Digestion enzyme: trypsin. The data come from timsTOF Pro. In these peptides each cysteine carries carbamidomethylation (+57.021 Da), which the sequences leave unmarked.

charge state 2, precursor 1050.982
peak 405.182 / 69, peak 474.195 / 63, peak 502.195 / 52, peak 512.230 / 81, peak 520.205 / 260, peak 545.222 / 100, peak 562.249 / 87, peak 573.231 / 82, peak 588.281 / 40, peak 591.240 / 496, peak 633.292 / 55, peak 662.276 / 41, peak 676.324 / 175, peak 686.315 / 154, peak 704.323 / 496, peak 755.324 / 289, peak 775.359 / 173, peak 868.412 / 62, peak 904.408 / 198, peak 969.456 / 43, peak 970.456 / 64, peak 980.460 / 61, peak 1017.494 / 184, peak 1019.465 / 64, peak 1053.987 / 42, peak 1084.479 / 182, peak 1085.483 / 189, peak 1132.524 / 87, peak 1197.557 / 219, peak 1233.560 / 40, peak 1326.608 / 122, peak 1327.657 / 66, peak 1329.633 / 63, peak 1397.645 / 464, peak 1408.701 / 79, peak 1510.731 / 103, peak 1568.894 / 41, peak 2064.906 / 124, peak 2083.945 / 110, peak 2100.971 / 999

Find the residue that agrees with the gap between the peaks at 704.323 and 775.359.
The residue mass of alanine (A) is 71.037, which matches the gap of 71.036.

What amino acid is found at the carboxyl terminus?
That is lysine (K).

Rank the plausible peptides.
- AAFDDAIAELDTLNEDSYK (99%)

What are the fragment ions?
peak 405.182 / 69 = b4, peak 474.195 / 63 = none, peak 502.195 / 52 = b5-H2O, peak 512.230 / 81 = y4, peak 520.205 / 260 = b5, peak 545.222 / 100 = none, peak 562.249 / 87 = none, peak 573.231 / 82 = b6-H2O, peak 588.281 / 40 = none, peak 591.240 / 496 = b6, peak 633.292 / 55 = none, peak 662.276 / 41 = none, peak 676.324 / 175 = none, peak 686.315 / 154 = b7-H2O, peak 704.323 / 496 = b7, peak 755.324 / 289 = y6, peak 775.359 / 173 = b8, peak 868.412 / 62 = y7, peak 904.408 / 198 = b9, peak 969.456 / 43 = y8, peak 970.456 / 64 = none, peak 980.460 / 61 = none, peak 1017.494 / 184 = b10, peak 1019.465 / 64 = none, peak 1053.987 / 42 = none, peak 1084.479 / 182 = y9, peak 1085.483 / 189 = y9 isotope, peak 1132.524 / 87 = b11, peak 1197.557 / 219 = y10, peak 1233.560 / 40 = b12, peak 1326.608 / 122 = y11, peak 1327.657 / 66 = none, peak 1329.633 / 63 = none, peak 1397.645 / 464 = y12, peak 1408.701 / 79 = none, peak 1510.731 / 103 = y13, peak 1568.894 / 41 = none, peak 2064.906 / 124 = none, peak 2083.945 / 110 = none, peak 2100.971 / 999 = parent

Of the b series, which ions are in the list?
b4, b5, b6, b7, b8, b9, b10, b11 and b12.

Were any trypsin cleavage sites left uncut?
It has none.

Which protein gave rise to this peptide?
14-3-3 protein epsilon (YWHAE, A0A8C9XB08, Sander lucioperca), residues 197 to 215.

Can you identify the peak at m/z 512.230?
m/z 512.230, ion y4, the last 4 residues (DSYK), charge 1+.